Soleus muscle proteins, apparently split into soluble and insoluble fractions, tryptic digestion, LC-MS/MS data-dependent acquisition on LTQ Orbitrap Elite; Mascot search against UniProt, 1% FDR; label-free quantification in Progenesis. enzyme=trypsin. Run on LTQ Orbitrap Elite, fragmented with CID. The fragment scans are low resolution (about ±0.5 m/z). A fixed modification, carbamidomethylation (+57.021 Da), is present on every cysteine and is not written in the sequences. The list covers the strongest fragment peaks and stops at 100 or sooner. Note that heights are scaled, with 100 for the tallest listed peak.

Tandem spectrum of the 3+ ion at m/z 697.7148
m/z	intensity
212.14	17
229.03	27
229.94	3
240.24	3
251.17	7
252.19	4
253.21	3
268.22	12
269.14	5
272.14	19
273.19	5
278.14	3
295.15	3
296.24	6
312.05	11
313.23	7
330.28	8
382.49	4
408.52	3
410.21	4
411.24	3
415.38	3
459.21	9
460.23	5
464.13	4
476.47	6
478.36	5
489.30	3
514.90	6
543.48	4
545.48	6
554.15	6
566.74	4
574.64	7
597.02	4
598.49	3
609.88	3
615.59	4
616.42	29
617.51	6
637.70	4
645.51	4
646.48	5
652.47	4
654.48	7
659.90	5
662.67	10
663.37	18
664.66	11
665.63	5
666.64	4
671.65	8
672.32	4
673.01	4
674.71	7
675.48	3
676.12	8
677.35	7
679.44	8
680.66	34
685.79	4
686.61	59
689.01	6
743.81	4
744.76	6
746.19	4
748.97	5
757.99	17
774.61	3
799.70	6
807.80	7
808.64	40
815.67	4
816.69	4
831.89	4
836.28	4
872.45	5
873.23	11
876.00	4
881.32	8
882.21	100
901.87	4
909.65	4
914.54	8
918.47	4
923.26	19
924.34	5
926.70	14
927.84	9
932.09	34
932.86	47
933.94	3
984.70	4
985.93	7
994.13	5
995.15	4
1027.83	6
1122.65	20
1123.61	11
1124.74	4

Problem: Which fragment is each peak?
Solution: 926.70 y8, 1027.83 y9 +T, 664.66 y11^2 +YH, 932.09 y16^2, 229.03 b2 +NN, 330.28 b3 +T, 923.26 y16-H2O^2, 212.14 b2-NH3, 312.05 b3-H2O, 459.21 b4-H2O, 927.84 y8 iso1

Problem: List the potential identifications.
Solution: NNTFTSVYHTPLNLTLKK - 99%

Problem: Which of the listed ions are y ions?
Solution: y8, y9, y11 and y16.

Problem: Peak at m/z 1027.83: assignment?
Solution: The signal at m/z 1027.83 corresponds to y9, namely the last 9 residues (TPLNLTLKK), charge 1+.

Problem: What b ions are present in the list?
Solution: b2 and b3.

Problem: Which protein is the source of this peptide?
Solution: Nebulin-related-anchoring protein (Nrap, Q80XB4), residues 61 to 78.